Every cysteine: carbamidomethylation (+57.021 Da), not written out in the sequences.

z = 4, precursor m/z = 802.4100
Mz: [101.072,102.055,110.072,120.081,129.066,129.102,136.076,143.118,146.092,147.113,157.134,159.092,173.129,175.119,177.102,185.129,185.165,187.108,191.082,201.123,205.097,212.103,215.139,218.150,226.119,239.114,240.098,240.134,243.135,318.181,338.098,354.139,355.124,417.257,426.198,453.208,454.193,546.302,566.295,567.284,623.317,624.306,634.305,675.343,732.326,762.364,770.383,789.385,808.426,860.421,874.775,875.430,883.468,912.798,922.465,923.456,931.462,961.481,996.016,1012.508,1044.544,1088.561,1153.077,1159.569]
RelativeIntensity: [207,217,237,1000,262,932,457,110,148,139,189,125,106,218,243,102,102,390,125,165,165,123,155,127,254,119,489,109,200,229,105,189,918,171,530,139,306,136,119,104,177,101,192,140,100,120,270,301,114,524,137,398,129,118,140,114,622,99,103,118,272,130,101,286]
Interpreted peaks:
y1 +K: 147.113
y3 +NR: 417.257
y4 +E: 546.302
y5 +E: 675.343
y6 +N: 789.385
y7 +A: 860.421
y8 +A: 931.462
y9 +I: 1044.544
y10 +D: 1159.569
y15++: 875.430
y17++ +KI: 996.016
y19++ +AN: 1088.561
y20++ +E: 1153.077
y23+++ +GFL: 874.775
y1-H2O: 129.102
y16-NH3++: 923.456
b2-H2O: 239.114
b2-NH3: 240.098
b3-H2O: 354.139
b3-NH3: 355.124
b4-H2O: 453.208
b4-NH3: 454.193
b5-H2O: 566.295
b5-NH3: 567.284
b6-H2O: 623.317
b6-NH3: 624.306
b7-H2O: 770.383
b8-H2O: 883.468
b9-H2O: 1012.508
a1: 101.072
internal-IA-CO: 157.134
internal-GF-CO: 177.102
internal-IA: 185.129
internal-GF: 205.097
internal-LE-CO: 215.139
internal-LE: 243.135
internal-LGF: 318.181
imm(E): 102.055
imm(F): 120.081
Putative IDs:
  QQDVLGFLEANKIGFEEKDIAANEENRK isolated at M+1 (very likely)
Elemental formula: C139H221N39O48 | Protein match: Adapter SH3BGRL (SH3BGRL, O75368) | Organism: Homo sapiens

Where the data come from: The specimen is from Homo sapiens. Sample conditions: material: peripheral blood mononuclear cells; treatment: inflammatory stimulation plus dexamethasone; extract: cytoplasmic proteins. Protease for the digest: trypsin. Dissociation method: HCD.